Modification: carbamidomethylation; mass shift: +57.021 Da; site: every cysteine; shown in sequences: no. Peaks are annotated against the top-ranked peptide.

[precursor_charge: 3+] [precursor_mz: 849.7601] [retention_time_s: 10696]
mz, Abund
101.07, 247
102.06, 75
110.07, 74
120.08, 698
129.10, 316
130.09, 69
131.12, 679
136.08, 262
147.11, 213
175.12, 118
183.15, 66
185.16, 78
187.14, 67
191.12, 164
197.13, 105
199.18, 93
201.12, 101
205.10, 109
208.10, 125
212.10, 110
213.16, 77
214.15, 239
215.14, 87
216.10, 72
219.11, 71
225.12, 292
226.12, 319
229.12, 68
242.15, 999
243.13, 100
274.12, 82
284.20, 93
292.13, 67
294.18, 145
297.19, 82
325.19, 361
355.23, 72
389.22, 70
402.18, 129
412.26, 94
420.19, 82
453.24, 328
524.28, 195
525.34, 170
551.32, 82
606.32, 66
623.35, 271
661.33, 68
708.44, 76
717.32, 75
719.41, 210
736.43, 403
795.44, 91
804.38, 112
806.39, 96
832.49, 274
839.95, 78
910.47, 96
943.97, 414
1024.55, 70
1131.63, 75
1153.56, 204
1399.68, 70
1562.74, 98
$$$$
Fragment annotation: 147.11: y1; 294.18: y2; 551.32: y4; 795.44: y6; 910.47: y7; 1399.68: y11; 1562.74: y12; 943.97: y15 2+; 1153.56: y19 2+; 242.15: b2; 389.22: b3; 661.33: b6; 129.10: y1-H2O; 130.09: y1-NH3; 225.12: b2-NH3; 214.15: a2; 292.13: internal-FGS; 325.19: internal-PQV; 420.19: internal-QFGS; 453.24: internal-QPQV; 717.32: internal-PQVYND; 101.07: immonium Q; 102.06: immonium E; 120.08: immonium F; 136.08: immonium Y
Best match: LQFGSQPQVYNDFLDIMKEFK
Conf.: almost certain, 99%
Also possible: none in contention
Mods: none
Elemental formula: C118H175N27O34S
Calculated monoisotopic mass: 2546.2515 Da
Intensity explained: 51%
Protein match: Paired amphipathic helix protein Sin3a (SIN3A, Q96ST3)
Position in protein: 135-155
Organism: Homo sapiens
Neutral mass: 2546.258 Da
Order not shown by the fragments: L1-Q2, G4-Q6, P7-V9, N11-L14, I16-M17, K18-E19

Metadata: Organism of origin: Homo sapiens. Sample conditions: method: strong cation exchange fractionation; extract: strong cation exchange peptide fraction; fraction: SCX fraction X. Digestion enzyme: trypsin. The fragments were produced by HCD.